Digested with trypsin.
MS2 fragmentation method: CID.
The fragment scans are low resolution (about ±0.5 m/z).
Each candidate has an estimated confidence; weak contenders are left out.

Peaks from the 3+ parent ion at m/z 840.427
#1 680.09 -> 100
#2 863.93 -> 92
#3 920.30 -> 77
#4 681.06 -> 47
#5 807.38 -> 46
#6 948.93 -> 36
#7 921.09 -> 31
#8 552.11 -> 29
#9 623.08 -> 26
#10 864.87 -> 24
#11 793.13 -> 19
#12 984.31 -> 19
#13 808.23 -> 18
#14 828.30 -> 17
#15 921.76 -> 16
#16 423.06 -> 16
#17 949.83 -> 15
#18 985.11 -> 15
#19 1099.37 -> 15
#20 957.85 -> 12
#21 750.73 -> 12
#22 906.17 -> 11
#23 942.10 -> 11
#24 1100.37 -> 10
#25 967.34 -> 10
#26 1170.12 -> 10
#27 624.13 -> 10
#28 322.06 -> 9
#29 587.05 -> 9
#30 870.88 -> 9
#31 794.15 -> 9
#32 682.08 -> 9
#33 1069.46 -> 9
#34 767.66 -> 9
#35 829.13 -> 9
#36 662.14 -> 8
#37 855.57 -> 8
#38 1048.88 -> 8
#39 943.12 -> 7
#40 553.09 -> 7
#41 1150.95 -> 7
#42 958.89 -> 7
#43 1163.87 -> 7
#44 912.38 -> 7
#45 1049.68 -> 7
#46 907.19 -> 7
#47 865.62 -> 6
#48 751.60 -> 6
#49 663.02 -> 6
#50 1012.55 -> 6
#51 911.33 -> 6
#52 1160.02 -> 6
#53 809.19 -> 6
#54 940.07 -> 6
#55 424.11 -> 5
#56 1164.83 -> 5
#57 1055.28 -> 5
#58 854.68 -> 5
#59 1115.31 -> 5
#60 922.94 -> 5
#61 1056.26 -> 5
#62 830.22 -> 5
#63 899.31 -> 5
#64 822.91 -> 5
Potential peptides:
1. AEATDVANAVLDGSDAILLGAETFR [0.99]
Formula: C108H175N29O40; Theoretical neutral mass: 2518.2551 Da; Explained intensity: 70%; Bond coverage: 12 of 24; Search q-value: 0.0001; Measured neutral mass: 2518.259 Da; Order not fixed by the main ion series: A1-E2, A3-V6, A7-V10, D12-A16, F24-R25
Peak assignments: 322.06 y2; 423.06 y3; 424.11 y3 iso1; 552.11 y4; 553.09 y4 iso1; 587.05 b6; 623.08 y5; 624.13 y5 iso1; 662.14 y6-H2O; 680.09 y6; 681.06 y6 iso1; 750.73 b16²⁺; 793.13 y7; 794.15 y7 iso1; 807.38 b17²⁺; 854.68 b18-H2O²⁺; 863.93 b18²⁺; 906.17 y8; 907.19 y8 iso1; 911.33 b19-H2O²⁺; 920.30 b19²⁺; 942.10 b10; 943.12 b10 iso1; 948.93 b20²⁺; 957.85 y19-H2O²⁺; 967.34 y19²⁺; 984.31 b21²⁺; 1048.88 b22²⁺; 1055.28 b11; 1099.37 b23²⁺; 1150.95 y23-H2O²⁺; 1160.02 y23²⁺; 1163.87 b24-H2O²⁺